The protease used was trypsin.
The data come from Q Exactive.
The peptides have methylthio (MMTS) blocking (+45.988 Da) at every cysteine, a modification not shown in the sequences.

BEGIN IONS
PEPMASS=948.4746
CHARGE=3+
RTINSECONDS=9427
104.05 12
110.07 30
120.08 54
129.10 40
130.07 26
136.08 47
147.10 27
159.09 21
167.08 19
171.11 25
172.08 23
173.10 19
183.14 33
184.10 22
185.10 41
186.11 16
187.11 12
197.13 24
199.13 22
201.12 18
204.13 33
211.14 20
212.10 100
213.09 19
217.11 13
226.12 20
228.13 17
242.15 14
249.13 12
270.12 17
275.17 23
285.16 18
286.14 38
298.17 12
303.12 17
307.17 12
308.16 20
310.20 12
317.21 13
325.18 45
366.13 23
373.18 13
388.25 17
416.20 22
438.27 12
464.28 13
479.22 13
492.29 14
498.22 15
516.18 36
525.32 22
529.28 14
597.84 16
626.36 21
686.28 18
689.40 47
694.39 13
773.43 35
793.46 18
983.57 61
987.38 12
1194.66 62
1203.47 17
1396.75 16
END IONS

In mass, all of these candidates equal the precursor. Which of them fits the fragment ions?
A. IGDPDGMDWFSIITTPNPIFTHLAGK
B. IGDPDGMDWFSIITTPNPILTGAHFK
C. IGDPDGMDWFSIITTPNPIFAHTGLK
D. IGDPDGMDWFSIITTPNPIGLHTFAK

Option: A; peptide: IGDPDGMDWFSIITTPNPIFTHLAGK.

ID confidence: 0.99
Identified fragments: 104.05: M immonium, 110.07: H immonium, 120.08: F immonium, 159.09: W immonium, 171.11: b(2), 187.11: y(2)-NH3, 204.13: y(2), 242.15: internal-LAG, 275.17: y(3), 286.14: b(3), 388.25: y(4), 492.29: y(9)²⁺, 498.22: b(5), 525.32: y(5), 597.84: y(11)²⁺, 626.36: y(6), 686.28: b(7), 773.43: y(7), 983.57: y(9), 987.38: b(9), 1194.66: y(11), 1203.47: b(11)-H2O, 1396.75: y(13)